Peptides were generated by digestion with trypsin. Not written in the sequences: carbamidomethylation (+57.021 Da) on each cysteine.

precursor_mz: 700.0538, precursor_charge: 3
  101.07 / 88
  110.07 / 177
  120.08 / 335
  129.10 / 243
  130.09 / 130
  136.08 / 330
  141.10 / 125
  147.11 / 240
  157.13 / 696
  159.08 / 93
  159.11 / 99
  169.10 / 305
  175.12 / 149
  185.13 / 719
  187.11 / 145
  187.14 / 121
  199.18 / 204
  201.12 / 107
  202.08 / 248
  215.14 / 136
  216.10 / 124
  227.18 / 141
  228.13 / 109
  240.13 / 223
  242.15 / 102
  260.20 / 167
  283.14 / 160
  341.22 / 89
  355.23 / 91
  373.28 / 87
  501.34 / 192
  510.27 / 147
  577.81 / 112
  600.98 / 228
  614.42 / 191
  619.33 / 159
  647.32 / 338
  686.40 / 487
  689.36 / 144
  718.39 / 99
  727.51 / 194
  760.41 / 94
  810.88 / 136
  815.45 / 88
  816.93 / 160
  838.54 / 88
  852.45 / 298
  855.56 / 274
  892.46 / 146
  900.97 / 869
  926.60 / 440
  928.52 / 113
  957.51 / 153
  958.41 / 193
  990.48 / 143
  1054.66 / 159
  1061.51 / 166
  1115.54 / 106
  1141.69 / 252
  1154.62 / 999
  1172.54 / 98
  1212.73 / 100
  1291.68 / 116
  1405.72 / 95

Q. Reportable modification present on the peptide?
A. No, none.

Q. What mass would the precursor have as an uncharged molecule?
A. Subtract 1.00728 from the m/z and multiply the result by 3: 2097.140 Da.

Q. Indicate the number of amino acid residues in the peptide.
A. Residue count: 19.

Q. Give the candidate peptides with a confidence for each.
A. AIIPANINHPELEPMIIGR
P(correct): 99%

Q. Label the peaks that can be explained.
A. y10 1154.62, y16^2 900.97, b2 185.13, a2 157.13, y6 686.40, int(PANINH) 647.32, y15^2 852.45, y16^3 600.98, imm. H 110.07, int(PAN) 283.14, y14^2 816.93, y17^2 957.51, y1 175.12, int(PANIN) 510.27, y16-NH3^2 892.46, y11 1291.68, y8 928.52, y10^2 577.81, y12 1405.72, y7 815.45